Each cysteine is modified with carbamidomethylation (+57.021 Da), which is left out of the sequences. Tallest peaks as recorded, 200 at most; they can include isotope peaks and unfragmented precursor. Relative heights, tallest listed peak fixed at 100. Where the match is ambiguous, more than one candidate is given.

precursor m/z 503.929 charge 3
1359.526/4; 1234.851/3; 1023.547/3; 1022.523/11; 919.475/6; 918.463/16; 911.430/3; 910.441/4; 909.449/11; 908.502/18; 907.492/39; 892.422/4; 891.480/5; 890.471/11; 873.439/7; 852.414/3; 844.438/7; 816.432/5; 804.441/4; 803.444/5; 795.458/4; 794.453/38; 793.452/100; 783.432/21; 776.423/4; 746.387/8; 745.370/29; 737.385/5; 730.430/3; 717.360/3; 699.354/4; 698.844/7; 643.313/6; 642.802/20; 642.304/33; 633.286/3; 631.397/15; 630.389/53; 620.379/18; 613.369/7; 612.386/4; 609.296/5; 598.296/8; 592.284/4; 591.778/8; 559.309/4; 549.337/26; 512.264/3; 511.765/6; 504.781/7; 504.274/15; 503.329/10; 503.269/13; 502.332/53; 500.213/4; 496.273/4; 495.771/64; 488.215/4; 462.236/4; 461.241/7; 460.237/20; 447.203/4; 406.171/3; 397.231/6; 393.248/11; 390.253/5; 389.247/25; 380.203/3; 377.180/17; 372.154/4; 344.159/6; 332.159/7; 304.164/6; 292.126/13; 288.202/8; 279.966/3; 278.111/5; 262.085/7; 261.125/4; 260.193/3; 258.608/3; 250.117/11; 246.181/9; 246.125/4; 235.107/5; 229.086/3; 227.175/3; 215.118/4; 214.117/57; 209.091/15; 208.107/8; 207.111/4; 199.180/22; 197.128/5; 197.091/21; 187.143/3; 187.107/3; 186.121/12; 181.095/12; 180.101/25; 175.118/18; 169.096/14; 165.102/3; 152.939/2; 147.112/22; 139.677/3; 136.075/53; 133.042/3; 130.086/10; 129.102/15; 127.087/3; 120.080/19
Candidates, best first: {"IITCLGDKFTGER": "high"}
PTMs: only the fixed ones
Calculated monoisotopic mass: 1508.7657 Da
Matched intensity: 16%
Backbone bonds with an ion: 12 of 12
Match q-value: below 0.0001
Protein: Tetratricopeptide repeat protein 7 N-terminal domain-containing protein (ttc-7, H2KYB6)
Organism: Caenorhabditis elegans
Interpreted peaks:
| m/z | ion |
|---|---|
| 175.118 | y1 +R |
| 304.164 | y2 +E |
| 181.095 | y3^2 +G |
| 462.236 | y4 +T |
| 609.296 | y5 +F |
| 737.385 | y6 +K |
| 852.414 | y7 +D |
| 909.449 | y8 +G |
| 1022.523 | y9 +L |
| 511.765 | y9^2 |
| 591.778 | y10^2 +C |
| 642.304 | y11^2 +T |
| 698.844 | y12^2 +I |
| 227.175 | b2 +II |
| 344.159 | y3-NH3 |
| 892.422 | y8-NH3 |
| 199.180 | a2 |
| 120.080 | imm(F) |
| 133.042 | imm(C(cam)) |
| 512.264 | y9^2 isotope |
| 592.284 | y10^2 isotope |
| 642.802 | y11^2 isotope |

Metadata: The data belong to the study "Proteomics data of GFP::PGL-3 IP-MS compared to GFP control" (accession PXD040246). Sampled organism(s): Caenorhabditis elegans. Sample conditions: material: embryos; treatment: heat stress (26 °C); extract: GFP-Trap immunoprecipitation. Cleaved with trypsin. Tandem mass spectra were obtained on Orbitrap Exploris 480 by means of HCD fragmentation.